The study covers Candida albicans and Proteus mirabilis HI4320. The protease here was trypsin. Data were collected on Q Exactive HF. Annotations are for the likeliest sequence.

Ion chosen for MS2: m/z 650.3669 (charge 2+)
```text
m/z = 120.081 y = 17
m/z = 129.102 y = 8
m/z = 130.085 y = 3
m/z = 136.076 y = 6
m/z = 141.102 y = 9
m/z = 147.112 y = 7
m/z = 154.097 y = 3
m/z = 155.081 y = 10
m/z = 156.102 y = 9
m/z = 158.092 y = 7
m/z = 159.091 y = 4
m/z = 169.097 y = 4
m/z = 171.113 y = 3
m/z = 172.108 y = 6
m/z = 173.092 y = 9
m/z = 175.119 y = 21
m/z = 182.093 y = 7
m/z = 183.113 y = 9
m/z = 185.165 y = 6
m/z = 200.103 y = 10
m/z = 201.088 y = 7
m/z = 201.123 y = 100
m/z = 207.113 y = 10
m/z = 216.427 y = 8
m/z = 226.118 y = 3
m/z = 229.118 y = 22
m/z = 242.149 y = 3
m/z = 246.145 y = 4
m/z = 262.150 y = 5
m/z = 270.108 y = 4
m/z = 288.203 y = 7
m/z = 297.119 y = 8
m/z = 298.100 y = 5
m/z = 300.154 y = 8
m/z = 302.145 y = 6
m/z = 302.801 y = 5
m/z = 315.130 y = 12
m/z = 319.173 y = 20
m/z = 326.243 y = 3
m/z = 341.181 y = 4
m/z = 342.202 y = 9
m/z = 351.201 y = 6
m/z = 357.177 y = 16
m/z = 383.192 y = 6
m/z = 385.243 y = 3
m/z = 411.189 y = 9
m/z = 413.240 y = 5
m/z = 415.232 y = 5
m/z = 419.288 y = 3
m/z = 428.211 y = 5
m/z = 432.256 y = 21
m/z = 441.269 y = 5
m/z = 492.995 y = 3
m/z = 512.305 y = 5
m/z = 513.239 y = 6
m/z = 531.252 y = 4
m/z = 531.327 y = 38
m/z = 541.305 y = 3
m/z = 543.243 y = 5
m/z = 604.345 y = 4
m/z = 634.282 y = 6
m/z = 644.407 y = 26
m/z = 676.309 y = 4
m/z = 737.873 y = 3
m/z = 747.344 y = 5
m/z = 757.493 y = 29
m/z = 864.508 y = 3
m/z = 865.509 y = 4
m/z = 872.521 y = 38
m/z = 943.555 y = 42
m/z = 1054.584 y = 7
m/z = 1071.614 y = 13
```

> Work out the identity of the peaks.
y1 at 175.119, y2 at 262.150, y3 at 319.173, y4 at 432.256, y5 at 531.327, y6 at 644.407, y7 at 757.493, y8 at 872.521, y9 at 943.555, y10 at 1071.614, b2 at 229.118, b3 at 357.177, b4 at 428.211, b5 at 543.243, y1-NH3 at 158.092, y3-NH3 at 302.145, y4-NH3 at 415.232, y10-NH3 at 1054.584, b4-NH3 at 411.189, a2 at 201.123, internal-IG at 171.113, internal-QA-CO at 172.108, internal-QA at 200.103, internal-IQ at 242.149, internal-ADL at 300.154, internal-QAD at 315.130, internal-LIV at 326.243, internal-DLI at 342.202, internal-ADLI at 413.240, internal-DLIV at 441.269

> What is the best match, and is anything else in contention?
1. DIQADLIVIGSR 99%

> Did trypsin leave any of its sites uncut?
No, none.